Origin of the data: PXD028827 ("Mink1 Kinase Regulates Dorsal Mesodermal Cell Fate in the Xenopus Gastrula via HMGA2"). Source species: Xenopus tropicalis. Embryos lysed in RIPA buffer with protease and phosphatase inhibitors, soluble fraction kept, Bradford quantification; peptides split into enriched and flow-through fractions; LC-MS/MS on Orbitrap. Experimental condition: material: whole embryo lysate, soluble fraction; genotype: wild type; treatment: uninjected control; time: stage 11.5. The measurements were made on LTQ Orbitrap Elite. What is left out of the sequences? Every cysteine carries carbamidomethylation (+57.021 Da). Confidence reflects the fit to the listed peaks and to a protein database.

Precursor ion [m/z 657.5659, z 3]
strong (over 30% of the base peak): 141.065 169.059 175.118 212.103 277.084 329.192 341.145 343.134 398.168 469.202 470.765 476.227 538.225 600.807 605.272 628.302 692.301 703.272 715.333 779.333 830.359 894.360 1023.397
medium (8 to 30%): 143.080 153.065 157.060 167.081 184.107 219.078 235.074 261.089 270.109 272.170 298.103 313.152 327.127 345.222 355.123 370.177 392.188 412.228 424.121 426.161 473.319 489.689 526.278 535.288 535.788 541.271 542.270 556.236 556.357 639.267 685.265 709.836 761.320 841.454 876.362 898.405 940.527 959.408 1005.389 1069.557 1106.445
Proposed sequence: AS[Phospho]AEGASM[Oxidation]M[Oxidation]EDSSEM[Oxidation]GPR, probability 95%
Modifications: phosphorylation on S2, oxidation on M8, oxidation on M9 and oxidation on M15 | Elemental formula: C70H116N21O37PS3 | Intensity explained: 64% | Bond coverage: 9 of 17 | Observed mass: 1969.676 Da | Order taken from the database: A1-M9
Interpreted peaks: 175.118 = y1, 272.170 = y2, 329.192 = y3, 476.227 = y4, 605.272 = y5, 692.301 = y6, 779.333 = y7, 894.360 = y8, 1023.397 = y9, 412.228 = y4-64, 541.271 = y5-64, 628.302 = y6-64, 715.333 = y7-64, 761.320 = y7-18, 830.359 = y8-64, 959.408 = y9-64, 1005.389 = y9-18, 1106.445 = y10-64, 141.065 = b2-98, 212.103 = b3-98, 341.145 = b4-98, 398.168 = b5-98, 469.202 = b6-98, 556.236 = b7-98, 703.272 = b8-98, 235.074 = internal SM[Oxidation], 277.084 = internal M[Oxidation]E, 424.121 = internal M[Oxidation]M[Oxidation]E